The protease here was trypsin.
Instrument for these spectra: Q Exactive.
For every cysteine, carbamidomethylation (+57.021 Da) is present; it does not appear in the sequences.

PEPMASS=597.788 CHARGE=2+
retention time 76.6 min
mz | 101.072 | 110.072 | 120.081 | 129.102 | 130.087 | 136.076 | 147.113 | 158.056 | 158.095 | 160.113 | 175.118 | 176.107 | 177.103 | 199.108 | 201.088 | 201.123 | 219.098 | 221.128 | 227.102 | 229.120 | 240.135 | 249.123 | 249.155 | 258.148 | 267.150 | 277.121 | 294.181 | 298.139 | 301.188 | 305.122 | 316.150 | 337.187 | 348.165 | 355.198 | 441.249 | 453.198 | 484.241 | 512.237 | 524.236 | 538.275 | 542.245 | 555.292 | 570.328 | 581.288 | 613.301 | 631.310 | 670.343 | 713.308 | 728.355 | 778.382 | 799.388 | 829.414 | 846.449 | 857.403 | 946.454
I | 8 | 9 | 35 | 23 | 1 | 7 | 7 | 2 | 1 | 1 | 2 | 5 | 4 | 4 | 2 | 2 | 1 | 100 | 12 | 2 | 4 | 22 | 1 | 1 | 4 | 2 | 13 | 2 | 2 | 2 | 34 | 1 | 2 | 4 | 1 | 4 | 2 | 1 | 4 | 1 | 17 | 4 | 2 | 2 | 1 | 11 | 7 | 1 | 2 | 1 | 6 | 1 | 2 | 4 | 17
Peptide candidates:
  TFFEKPEPEA, 0.99
Mods: none; Chemical formula: C56H79N11O18; Calculated monoisotopic mass: 1193.5605 Da; Backbone bonds with an ion: 6 of 9; Precursor neutral mass: 1193.561 Da
Peak annotations:
y2 +EA 219.098
y3 +P 316.150
y5 +PE 542.245
y6 +K 670.343
y7 +E 799.388
y8 +F 946.454
b2 +TF 249.123
y2-H2O 201.088
y3-H2O 298.139
y5-H2O 524.236
a2 221.128
int PE-CO 199.108
int PE 227.102
int EK-H2O 240.135
int EK 258.148
int FE 277.121
int EKP-H2O 337.187
int EKP 355.198
int PEPE 453.198
int EKPE 484.241
immonium F 120.081